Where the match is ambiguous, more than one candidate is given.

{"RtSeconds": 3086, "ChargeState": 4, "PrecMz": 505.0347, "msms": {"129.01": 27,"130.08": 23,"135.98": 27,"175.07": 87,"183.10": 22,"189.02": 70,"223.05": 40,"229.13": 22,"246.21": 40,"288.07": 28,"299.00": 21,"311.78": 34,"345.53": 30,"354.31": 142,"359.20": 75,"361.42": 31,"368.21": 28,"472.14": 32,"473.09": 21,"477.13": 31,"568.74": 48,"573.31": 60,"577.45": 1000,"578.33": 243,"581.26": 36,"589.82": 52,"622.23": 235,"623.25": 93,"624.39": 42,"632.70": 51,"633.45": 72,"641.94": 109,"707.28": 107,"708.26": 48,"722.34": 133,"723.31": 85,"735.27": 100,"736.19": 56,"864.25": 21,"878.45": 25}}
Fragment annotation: 135.98 -> immonium Y, 175.07 -> y1, 223.05 -> a2, 229.13 -> y2-17, 246.21 -> y2, 311.78 -> b5^2, 359.20 -> y3, 368.21 -> b6^2, 573.31 -> y5, 577.45 -> y10^2, 622.23 -> b5, 623.25 -> b5+i, 641.94 -> y11^2, 707.28 -> a6, 735.27 -> b6, 736.19 -> b6+i, 864.25 -> b7
What it could be: {"SYRTNIEPLRVDTLIAR": "firm"}
Modified residues: none
Elemental formula: C88H149N27O27
Error: -1.0 ppm
Bond coverage: 7 of 16
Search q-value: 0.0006
Source protein: Biotin--protein ligase (hlcs.L, A0A1L8HCG6)
Species: Xenopus laevis

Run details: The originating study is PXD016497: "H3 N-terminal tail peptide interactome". Sample organism: Xenopus laevis. The sample: material: egg extract; extract: biotinylated H3.3 N-terminal tail peptide pull-down, streptavidin beads. Cleavage enzyme: trypsin. Peptides were fragmented with HCD and the spectra were recorded on Orbitrap Fusion. MS2 resolution: low (0.5 m/z tolerance).